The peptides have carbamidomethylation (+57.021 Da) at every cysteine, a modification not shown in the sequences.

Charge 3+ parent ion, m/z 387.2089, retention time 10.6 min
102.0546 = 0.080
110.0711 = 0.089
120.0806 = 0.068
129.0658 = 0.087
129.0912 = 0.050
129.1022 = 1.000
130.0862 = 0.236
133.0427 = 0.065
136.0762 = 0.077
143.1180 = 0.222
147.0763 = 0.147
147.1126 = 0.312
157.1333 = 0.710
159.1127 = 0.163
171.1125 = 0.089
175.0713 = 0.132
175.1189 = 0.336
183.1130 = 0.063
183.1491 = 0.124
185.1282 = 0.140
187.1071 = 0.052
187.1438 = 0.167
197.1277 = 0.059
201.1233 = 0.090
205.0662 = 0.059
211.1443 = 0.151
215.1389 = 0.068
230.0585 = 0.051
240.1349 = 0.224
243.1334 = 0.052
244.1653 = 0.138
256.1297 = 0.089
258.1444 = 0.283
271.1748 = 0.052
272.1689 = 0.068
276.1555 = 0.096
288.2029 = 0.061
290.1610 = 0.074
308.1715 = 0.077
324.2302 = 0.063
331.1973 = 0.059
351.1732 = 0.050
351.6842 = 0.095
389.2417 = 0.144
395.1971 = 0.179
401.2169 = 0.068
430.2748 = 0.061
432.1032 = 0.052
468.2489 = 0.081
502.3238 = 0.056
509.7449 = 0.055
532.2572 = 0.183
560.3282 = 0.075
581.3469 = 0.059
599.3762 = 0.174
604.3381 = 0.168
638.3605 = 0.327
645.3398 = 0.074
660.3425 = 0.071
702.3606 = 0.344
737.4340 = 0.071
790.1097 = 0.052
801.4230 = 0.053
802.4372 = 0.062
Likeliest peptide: ALSSVGLHM(+15.99)TK
Confidence: 99%
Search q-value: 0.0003; From protein: Spliceosome associated factor 3, U4/U6 recycling protein (SART3, Q15020); Location: 213-223; Protein's organism: Homo sapiens
Ions assigned: {"110.0711": "H immonium", "129.1022": "y1-H2O+", "130.0862": "y1-NH3+", "147.1126": "y1+", "157.1333": "a2+", "185.1282": "b2+", "244.1653": "a3+", "308.1715": "GLH internal", "331.1973": "y3-CH4SO+", "351.6842": "y6++", "395.1971": "y3+", "401.2169": "y7++", "532.2572": "y4+", "638.3605": "y6-CH4SO+", "645.3398": "y5+", "702.3606": "y6+", "737.4340": "y7-CH4SO+", "801.4230": "y7+"}

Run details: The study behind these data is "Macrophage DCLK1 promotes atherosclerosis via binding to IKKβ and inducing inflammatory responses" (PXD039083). The sample was obtained from Homo sapiens. Recorded for this sample: strain: HEK293T; material: cell lysate immunoprecipitate; genotype: Flag-DCLK1 overexpression; extract: co-immunoprecipitation. Proteolysis was carried out with trypsin. Setup: Q Exactive Plus, HCD.